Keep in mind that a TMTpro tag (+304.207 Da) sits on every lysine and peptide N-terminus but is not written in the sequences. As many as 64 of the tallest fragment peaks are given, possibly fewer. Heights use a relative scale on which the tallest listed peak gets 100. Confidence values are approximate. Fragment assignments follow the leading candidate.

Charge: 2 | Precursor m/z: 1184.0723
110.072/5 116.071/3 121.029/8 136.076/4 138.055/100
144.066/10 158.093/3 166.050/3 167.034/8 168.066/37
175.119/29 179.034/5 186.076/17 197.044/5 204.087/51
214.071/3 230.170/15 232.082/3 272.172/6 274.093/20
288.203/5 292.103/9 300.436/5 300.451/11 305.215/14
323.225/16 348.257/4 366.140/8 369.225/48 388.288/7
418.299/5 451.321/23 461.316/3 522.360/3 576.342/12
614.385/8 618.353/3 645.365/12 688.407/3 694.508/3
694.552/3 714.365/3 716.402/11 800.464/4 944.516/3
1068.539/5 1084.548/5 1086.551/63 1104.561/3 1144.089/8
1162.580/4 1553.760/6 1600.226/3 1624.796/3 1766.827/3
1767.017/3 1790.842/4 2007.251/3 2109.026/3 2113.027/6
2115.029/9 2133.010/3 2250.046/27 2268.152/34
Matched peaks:
y1: 451.321
y2: 614.385
y3: 800.464
y5: 944.516
y10: 1553.760
y11: 1624.796
b1: 461.316
b2: 576.342
b3-H3PO4: 645.365
b4-H3PO4: 716.402
b8-H3PO4: 1162.580
imm Y: 136.076
tag ion: 305.215
Possible sequences:
1. RDS[Phospho]APYGEYGSWYK | 0.90
Molecular formula: C93[13C]14H154N21[15N]4O33P
Precursor error: +3.0 ppm
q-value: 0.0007
Taxon: Homo sapiens

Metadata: Derived from Homo sapiens. Experimental condition: material: left ventricular myocardium. Proteins were digested with trypsin. Acquisition was done on Q Exactive HF-X. Fragment peaks have been charge-reduced to 1+ wherever their charge could be determined.